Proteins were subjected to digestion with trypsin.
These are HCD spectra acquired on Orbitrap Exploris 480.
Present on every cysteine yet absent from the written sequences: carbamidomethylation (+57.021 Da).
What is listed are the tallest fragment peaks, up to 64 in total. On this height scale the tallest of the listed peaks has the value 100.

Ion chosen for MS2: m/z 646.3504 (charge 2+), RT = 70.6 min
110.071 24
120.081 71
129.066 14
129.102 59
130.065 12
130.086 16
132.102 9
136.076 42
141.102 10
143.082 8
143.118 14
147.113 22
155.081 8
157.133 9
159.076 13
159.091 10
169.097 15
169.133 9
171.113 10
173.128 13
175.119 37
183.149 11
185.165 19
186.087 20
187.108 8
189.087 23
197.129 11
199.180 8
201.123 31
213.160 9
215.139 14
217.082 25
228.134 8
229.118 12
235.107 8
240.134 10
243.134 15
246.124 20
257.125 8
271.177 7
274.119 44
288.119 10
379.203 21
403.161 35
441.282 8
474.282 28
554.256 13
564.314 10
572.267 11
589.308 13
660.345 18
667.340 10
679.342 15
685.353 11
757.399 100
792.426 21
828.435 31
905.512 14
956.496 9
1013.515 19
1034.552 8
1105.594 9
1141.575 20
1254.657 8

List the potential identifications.
VSAELLDFIER
Probability correct: 99%
Could also be: none found

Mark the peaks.
120.08 -> F immonium; 169.10 -> b2-H2O; 175.12 -> y1; 187.11 -> b2; 240.13 -> b3-H2O; 564.31 -> y4; 679.34 -> y5; 792.43 -> y6; 905.51 -> y7; 1034.55 -> y8; 1105.59 -> y9

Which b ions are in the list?
b2.

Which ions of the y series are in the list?
y1, y4, y5, y6, y7, y8 and y9.

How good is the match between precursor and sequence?
The theoretical m/z is 646.3483, which gives an error of +3.3 ppm.

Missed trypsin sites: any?
None present.